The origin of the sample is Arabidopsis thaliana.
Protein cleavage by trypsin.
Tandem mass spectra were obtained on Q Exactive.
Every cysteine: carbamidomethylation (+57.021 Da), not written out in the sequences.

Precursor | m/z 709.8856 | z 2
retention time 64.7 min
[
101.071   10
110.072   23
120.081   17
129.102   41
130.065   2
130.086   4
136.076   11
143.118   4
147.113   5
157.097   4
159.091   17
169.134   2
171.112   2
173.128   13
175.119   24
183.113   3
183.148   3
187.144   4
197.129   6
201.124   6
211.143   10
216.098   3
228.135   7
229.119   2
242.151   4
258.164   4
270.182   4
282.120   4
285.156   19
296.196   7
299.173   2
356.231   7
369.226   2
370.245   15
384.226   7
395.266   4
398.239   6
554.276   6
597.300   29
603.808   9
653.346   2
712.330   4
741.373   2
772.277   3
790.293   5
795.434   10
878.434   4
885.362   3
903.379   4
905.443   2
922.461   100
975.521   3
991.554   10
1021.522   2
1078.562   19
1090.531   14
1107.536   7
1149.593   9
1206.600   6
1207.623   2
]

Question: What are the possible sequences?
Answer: VGIAGVPLDTASYR
Conf.: almost certain, 99%
Could also be: n/a

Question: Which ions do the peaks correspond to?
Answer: 175.119 (y1), 597.300 (y5), 712.330 (y6), 922.461 (y8), 1021.522 (y9), 1078.562 (y10), 1149.593 (y11), 157.097 (b2), 270.182 (b3), 398.239 (b5), 905.443 (y8-NH3), 129.102 (a2), 370.245 (a5), 143.118 (int(GI-CO)), 169.134 (int(VP-CO)), 171.112 (int(GI)), 183.148 (int(PL-CO)), 197.129 (int(VP)), 201.124 (int(LD-CO)), 211.143 (int(PL)), 228.135 (int(AGV)), 229.119 (int(LD)), 242.151 (int(GIA)), 299.173 (int(GIAG)), 136.076 (immonium Y)

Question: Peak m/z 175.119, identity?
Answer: m/z 175.119 is labelled y1, which refers to the last residue (R), charge 1+.

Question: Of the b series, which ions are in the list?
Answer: b2, b3 and b5.

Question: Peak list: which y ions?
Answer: y1, y5, y6, y8, y9, y10 and y11.

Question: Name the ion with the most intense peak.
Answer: Peak at m/z 922.461, assigned y8: the last 8 residues (PLDTASYR), charge 1+.